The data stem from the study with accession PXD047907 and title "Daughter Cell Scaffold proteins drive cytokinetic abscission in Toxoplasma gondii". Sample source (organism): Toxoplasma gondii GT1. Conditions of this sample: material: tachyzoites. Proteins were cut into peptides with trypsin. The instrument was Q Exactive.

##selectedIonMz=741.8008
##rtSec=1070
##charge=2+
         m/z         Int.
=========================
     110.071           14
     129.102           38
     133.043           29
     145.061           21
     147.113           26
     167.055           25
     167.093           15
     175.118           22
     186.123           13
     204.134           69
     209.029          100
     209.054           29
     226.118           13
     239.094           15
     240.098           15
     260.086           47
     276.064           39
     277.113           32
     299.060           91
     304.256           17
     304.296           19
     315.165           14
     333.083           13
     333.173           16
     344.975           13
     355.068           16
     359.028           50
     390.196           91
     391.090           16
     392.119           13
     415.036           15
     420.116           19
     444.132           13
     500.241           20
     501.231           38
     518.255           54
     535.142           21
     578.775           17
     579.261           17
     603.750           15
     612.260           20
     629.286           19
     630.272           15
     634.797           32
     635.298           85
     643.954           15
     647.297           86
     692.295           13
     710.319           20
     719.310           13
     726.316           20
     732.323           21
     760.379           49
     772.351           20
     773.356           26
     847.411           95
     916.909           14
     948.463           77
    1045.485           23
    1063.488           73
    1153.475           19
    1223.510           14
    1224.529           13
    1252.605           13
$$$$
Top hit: SGDC[+57.0215]DTSIEQGEGK
Conf.: very high
Other possibilities: none
Calculated mass: 1481.5940 Da; Explained intensity: 55%; Bonds covered: 12 of 13; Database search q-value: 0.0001; Taxon: Toxoplasma gondii; Measured neutral mass: 1481.587 Da; Stretches of unproven order: S1-G2
Peak identities:
| m/z | ion |
|---|---|
| 847.411 | y8 |
| 390.196 | y4 |
| 647.297 | y6 |
| 948.463 | y9 |
| 1063.488 | y10 |
| 204.134 | y2 |
| 518.255 | y5 |
| 760.379 | y7 |
| 260.086 | b3 |
| 276.064 | DC[+57.0215] internal |
| 501.231 | y5-NH3 |
| 129.102 | y1-H2O |
| 133.043 | C(cam) immonium |
| 147.113 | y1 |
| 1045.485 | y10-H2O |
| 145.061 | b2 |
| 535.142 | b5 |
| 500.241 | y5-H2O |
| 612.260 | y11(2+) |
| 420.116 | b4 |
| 629.286 | y6-H2O |
| 333.173 | y3 |
| 391.090 | DC[+57.0215]D internal |
| 630.272 | y6-NH3 |
| 603.750 | y11-NH3(2+) |
| 315.165 | y3-H2O |
| 1223.510 | y11 |
| 186.123 | y2-H2O |
| 333.083 | GDC[+57.0215] internal |
| 392.119 | a4 |